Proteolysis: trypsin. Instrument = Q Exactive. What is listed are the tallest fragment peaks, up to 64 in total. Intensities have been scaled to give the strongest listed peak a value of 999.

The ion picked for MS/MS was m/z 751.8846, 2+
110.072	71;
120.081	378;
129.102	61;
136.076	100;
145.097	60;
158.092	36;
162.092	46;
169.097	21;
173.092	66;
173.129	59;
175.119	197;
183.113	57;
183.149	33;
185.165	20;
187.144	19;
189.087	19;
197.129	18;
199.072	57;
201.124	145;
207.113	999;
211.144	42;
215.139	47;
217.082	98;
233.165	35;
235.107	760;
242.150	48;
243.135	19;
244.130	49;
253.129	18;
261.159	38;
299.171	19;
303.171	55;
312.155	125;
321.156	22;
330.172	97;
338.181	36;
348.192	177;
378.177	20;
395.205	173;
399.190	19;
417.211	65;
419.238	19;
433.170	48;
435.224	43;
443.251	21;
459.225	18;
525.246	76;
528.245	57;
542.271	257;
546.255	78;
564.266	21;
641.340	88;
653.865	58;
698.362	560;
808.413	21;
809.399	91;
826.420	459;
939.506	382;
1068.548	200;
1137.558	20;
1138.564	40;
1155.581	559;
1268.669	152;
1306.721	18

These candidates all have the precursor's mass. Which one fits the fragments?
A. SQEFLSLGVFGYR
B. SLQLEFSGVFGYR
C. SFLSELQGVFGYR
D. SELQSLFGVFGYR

C, peptide SFLSELQGVFGYR. b and y ions matched to peaks: 6 for A, 7 for B, 15 for C and 8 for D.

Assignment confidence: secure, 99%
Assigned peaks: 120.081 imm. F, 136.076 imm. Y, 158.092 y1-NH3, 173.129 LS-CO internal, 175.119 y1, 183.113 LS-H2O internal, 189.087 SE-CO internal, 199.072 SE-H2O internal, 201.124 LS internal, 207.113 a2, 215.139 EL-CO internal, 217.082 SE internal, 233.165 FL-CO internal, 235.107 b2, 242.150 LQ internal, 243.135 EL internal, 261.159 FL internal, 299.171 LQG internal, 321.156 y2-NH3, 338.181 y2, 348.192 b3, 378.177 y3-NH3, 395.205 y3, 417.211 b4-H2O, 435.224 b4, 443.251 LSEL internal, 525.246 y4-NH3, 542.271 y4, 546.255 b5-H2O, 564.266 b5, 641.340 y5, 698.362 y6, 809.399 y7-NH3, 826.420 y7, 939.506 y8, 1068.548 y9, 1138.564 y10-NH3, 1155.581 y10, 1268.669 y11